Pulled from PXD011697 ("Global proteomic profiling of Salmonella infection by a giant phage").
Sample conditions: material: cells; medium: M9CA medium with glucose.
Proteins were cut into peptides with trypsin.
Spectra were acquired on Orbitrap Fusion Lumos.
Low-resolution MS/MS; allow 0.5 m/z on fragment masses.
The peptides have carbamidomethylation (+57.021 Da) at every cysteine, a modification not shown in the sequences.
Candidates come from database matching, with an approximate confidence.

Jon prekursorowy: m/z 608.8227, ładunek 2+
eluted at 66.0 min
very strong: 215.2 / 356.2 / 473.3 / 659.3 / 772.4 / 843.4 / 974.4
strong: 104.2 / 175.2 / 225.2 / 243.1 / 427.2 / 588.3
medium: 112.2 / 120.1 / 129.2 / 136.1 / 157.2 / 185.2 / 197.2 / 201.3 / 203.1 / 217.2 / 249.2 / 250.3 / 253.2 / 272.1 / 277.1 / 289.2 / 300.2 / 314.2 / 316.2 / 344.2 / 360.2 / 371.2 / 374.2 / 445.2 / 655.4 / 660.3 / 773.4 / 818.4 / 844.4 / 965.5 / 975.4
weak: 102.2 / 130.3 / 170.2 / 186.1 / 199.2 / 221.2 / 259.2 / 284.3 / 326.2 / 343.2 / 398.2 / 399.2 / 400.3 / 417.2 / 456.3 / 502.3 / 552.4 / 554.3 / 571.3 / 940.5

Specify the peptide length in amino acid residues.
A total of 11 residues.

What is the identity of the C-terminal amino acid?
R = arginine.

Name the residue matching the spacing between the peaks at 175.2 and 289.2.
The two peaks differ by 114.0; this matches asparagine (N), residue mass 114.0.

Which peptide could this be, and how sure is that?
{"EIMALADIANR": "99%"}

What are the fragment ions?
104.2 imm. M
175.2 y1
215.2 a2
243.1 b2
272.1 y2-NH3
289.2 y2
343.2 y3-NH3
356.2 b3-H2O
360.2 y3
374.2 b3
417.2 a4
427.2 b4-H2O
445.2 b4
456.3 y4-NH3
473.3 y4
571.3 y5-NH3
588.3 y5
659.3 y6
660.3 y6 M+1
772.4 y7
773.4 y7 M+1
843.4 y8
844.4 y8 M+1
974.4 y9
975.4 y9 M+1

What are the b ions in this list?
b2, b3 and b4.